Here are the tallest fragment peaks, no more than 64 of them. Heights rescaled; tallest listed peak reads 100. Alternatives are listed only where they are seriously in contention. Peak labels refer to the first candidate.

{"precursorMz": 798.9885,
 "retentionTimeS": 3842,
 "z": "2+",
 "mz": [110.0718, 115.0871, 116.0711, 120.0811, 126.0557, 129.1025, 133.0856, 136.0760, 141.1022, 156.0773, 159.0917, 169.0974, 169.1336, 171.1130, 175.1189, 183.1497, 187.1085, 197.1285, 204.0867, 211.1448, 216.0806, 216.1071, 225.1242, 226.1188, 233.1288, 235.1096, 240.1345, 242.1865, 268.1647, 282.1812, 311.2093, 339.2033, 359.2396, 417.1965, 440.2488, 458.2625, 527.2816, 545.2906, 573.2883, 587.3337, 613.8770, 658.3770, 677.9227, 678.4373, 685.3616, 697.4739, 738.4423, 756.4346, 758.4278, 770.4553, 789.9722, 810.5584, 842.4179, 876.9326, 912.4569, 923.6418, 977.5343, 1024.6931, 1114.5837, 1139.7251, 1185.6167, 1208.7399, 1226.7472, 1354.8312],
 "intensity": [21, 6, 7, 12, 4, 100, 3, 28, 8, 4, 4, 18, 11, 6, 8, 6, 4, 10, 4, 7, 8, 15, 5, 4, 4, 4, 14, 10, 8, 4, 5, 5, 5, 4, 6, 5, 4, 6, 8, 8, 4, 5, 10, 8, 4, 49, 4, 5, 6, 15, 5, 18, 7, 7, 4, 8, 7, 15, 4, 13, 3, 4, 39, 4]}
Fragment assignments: 175.1189 = y(1); 225.1242 = b(2)-H2O; 359.2396 = y(3); 417.1965 = internal SDTL; 440.2488 = b(4)-H2O; 458.2625 = b(4); 545.2906 = a(5); 573.2883 = b(5); 613.8770 = y(11)^2+; 677.9227 = y(12)^2+; 697.4739 = y(6); 789.9722 = precursor-H2O^2+; 810.5584 = y(7); 923.6418 = y(8); 1024.6931 = y(9); 1139.7251 = y(10); 1208.7399 = y(11)-H2O; 1226.7472 = y(11); 1354.8312 = y(12)
Matches:
1. [Acetyl]-SLKSDTLIPKILAR (prob. 99%)
PTMs: acetylation on the N-terminus
Calculated mass: 1595.9610 Da
Error: +0.9 ppm
Explained intensity: 33%
Backbone bonds with an ion: 9 of 13
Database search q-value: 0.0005
Taxon: Hermetia illucens
Precursor neutral mass: 1595.962 Da

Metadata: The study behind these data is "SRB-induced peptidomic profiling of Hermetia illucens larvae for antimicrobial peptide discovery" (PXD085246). Sample origin: Hermetia illucens. Recorded for this sample: material: whole larvae; time: fifth-instar larvae, 24 h after challenge; treatment: untreated control; extract: 8 M urea lysate, ultrafiltration filtrate (peptides). Peptides analyzed as is, no protease digest. Which instrument and fragmentation? Q Exactive HF-X and HCD.